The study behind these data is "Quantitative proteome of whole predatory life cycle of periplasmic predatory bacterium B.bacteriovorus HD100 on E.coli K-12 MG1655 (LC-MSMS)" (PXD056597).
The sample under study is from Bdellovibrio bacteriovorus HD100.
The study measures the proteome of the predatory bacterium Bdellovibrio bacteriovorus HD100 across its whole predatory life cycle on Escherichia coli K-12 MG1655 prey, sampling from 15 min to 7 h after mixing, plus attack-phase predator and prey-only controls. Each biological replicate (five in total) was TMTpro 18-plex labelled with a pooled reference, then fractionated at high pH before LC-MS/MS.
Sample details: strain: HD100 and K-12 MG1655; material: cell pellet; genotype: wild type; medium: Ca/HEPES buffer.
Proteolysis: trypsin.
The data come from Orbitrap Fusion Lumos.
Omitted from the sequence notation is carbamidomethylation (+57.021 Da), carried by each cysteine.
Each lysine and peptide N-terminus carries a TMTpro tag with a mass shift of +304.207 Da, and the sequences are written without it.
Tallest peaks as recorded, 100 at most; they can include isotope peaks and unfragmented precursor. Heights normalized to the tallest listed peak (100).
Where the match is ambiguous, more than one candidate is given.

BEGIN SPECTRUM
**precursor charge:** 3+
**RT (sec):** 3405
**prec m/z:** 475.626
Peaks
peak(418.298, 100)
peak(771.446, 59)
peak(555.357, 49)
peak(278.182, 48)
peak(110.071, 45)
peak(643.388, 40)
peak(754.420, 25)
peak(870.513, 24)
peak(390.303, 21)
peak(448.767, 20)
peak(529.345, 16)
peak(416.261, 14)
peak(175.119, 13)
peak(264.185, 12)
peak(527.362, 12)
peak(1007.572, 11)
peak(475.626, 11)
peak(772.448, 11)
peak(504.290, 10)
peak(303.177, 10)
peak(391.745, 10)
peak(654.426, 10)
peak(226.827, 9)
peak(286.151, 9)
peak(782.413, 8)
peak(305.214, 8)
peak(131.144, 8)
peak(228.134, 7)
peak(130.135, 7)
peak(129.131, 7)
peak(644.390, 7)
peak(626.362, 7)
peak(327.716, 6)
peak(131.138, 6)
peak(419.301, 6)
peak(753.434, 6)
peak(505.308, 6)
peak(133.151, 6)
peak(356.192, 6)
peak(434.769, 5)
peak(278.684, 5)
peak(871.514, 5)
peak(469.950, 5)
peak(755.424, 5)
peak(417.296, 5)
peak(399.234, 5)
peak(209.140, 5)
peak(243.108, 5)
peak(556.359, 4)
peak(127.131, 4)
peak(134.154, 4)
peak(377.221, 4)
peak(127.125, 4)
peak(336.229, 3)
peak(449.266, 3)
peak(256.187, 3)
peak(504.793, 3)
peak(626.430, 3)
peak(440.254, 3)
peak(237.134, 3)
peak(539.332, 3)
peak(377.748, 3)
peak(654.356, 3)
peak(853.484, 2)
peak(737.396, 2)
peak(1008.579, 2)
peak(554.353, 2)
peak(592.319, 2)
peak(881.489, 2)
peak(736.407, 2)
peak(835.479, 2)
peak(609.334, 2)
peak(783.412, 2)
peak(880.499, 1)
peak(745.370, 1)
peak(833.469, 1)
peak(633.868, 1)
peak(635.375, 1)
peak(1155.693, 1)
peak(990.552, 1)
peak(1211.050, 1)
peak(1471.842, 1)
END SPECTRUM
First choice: IHVQNLIQR
Posterior probability: 0.99
Mods: only the fixed ones; Elemental formula: C57[13C]7H110N18[15N]2O16; Calculated mass: 1423.8584 Da; Share of listed intensity explained: 89%; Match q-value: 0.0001; Source protein: Putative type 4 fimbrial biogenesis protein PilM (pilM, Q6MMP1); Protein positions: 234-242; Taxon: Bdellovibrio bacteriovorus
Fragment ions:
imm(H)	110.071
reporter ion	127.125
reporter ion	127.131
reporter ion	129.131
reporter ion	130.135
reporter ion	131.138
reporter ion	131.144
reporter ion	133.151
reporter ion	134.154
y1	175.119
internal HV-CO	209.140
internal VQ	228.134
internal HV	237.134
internal QN	243.108
b2++	278.182
b2++ isotope	278.684
y2-NH3	286.151
y2	303.177
cleaved tag	305.214
b3++	327.716
internal QNL	356.192
a1	390.303
b4++	391.745
y3-NH3	399.234
y3	416.261
b1	418.298
b1 isotope	419.301
b5-NH3++	440.254
b5++	448.767
b5++ isotope	449.266
precursor-NH3+++	469.950
precursor+++	475.626
y8++	504.290
y8++ isotope	504.793
b6++	505.308
a2	527.362
y4	529.345
b2	555.357
b2 isotope	556.359
y5-NH3	626.362
a3	626.430
y5	643.388
y5 isotope	644.390
b3	654.426
y6-NH3	754.420
y6-NH3 isotope	755.424
y6	771.446
y6 isotope	772.448
y7-NH3	853.484
y7	870.513
y7 isotope	871.514
y8-NH3	990.552
y8	1007.572
y8 isotope	1008.579